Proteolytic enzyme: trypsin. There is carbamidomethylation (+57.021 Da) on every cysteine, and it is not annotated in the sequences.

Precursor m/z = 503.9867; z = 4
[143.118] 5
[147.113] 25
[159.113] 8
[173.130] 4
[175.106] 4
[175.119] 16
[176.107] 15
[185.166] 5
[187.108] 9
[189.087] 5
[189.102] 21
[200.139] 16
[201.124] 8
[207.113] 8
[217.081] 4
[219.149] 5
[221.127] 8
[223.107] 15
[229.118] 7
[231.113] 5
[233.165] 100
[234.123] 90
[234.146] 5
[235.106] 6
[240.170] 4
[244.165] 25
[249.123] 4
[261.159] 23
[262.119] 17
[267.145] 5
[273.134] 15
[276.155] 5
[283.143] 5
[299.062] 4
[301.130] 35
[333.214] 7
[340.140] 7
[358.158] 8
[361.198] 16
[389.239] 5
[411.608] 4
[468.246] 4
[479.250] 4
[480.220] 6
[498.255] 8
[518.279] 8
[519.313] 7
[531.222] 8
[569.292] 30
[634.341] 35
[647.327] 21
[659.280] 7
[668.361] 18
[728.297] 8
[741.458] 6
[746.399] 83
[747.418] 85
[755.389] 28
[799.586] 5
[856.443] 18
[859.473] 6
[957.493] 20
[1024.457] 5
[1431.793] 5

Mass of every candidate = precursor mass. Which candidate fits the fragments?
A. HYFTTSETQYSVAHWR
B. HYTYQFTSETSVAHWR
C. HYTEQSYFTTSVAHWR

Option C: HYTEQSYFTTSVAHWR.

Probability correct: 99%
Fragment assignments:
m/z 175.12: y1
m/z 361.20: y2
m/z 498.26: y3
m/z 569.29: y4
m/z 668.36: y5
m/z 755.39: y6
m/z 856.44: y7
m/z 957.49: y8
m/z 479.25: y8^2
m/z 301.13: b2
m/z 531.22: b4
m/z 659.28: b5
m/z 728.30: b6-H2O
m/z 273.13: a2